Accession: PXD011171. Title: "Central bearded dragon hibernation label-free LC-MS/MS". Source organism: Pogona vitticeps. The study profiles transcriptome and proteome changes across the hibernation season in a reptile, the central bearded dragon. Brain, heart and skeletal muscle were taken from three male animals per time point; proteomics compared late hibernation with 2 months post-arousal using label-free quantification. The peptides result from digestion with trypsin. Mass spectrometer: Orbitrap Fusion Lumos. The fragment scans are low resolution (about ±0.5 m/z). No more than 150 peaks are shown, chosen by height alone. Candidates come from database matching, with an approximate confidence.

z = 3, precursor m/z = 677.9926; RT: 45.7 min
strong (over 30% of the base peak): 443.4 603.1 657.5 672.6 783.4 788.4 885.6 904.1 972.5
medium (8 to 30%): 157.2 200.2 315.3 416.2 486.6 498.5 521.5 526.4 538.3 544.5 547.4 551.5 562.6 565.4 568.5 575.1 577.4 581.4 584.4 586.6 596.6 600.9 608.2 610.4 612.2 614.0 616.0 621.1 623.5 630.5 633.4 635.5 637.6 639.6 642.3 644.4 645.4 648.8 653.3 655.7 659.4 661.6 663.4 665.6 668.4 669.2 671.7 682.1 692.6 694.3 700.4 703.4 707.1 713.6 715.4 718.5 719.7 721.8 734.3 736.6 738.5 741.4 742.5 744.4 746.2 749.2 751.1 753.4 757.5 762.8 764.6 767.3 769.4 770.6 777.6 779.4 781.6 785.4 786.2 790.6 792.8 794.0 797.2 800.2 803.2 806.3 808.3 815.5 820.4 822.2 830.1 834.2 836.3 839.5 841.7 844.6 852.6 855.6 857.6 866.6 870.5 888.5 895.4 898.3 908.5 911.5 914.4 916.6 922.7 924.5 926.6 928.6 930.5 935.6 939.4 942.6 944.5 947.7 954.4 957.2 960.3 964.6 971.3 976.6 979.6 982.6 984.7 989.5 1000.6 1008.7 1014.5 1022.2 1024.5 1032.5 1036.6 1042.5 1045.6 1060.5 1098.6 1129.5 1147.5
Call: GKEEEGEETASPMLQIQR
Confidence: 99%
Next best: none close
Modifications: none | Calculated mass: 2030.9579 Da | Error: -0.9 ppm | Matched intensity: 16% | Bonds covered: 10 of 17 | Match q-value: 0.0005 | Organism: Pogona vitticeps | Order not fixed by the main ion series: G1-E3, E4-G6, Q15-R18
Annotation: 544.5 [y4] | 657.5 [y5] | 788.4 [y6] | 885.6 [y7] | 443.4 [y7^2] | 972.5 [y8] | 637.6 [y11^2] | 315.3 [b3] | 630.5 [b6] | 888.5 [b8] | 989.5 [b9] | 1060.5 [b10] | 1147.5 [b11]